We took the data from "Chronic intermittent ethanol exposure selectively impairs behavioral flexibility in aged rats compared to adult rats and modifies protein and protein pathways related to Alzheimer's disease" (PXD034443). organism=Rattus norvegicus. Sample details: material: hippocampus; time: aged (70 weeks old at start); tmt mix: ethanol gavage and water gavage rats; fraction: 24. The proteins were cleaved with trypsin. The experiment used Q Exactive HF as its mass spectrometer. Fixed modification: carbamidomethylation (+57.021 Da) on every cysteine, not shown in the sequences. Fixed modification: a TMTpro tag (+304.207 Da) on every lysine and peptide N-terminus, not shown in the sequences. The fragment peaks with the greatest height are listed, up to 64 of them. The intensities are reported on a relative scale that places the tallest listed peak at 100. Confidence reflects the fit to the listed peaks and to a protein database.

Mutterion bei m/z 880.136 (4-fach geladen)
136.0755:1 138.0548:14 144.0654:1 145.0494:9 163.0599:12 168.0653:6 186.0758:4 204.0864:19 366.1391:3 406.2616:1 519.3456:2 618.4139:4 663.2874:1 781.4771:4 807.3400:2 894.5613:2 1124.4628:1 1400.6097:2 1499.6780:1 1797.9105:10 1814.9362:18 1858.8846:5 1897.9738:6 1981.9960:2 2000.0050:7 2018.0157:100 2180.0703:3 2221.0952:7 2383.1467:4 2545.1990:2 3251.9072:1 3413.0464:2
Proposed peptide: TIVYLN(HexNAc2Hex8)GSAQECR
Match confidence: very likely
Molecular formula: C135[13C]7H234N22[15N]2O75S; Share of listed intensity explained: 76%; Bond coverage: 7 of 12; Protein match: 5'-nucleotidase (Nt5e, P21588); Position in protein: 344-356; Protein's organism: Rattus norvegicus; Observed mass: 3516.515 Da; Stretches of unproven order: G7-S8, A9-R13
Peak annotations:
- 136.0755: imm. Y
- 138.0548: oxonium HexNAc fragment
- 144.0654: oxonium HexNAc fragment
- 168.0653: oxonium HexNAc-2H2O
- 186.0758: oxonium HexNAc-H2O
- 204.0864: oxonium HexNAc
- 366.1391: oxonium HexHexNAc
- 406.2616: b1
- 519.3456: b2
- 618.4139: b3
- 663.2874: y5
- 781.4771: b4
- 807.3400: y7
- 894.5613: b5
- 1814.9362: Y0
- 2018.0157: Y1
- 2221.0952: Y2
- 2383.1467: Y3
- 2545.1990: Y4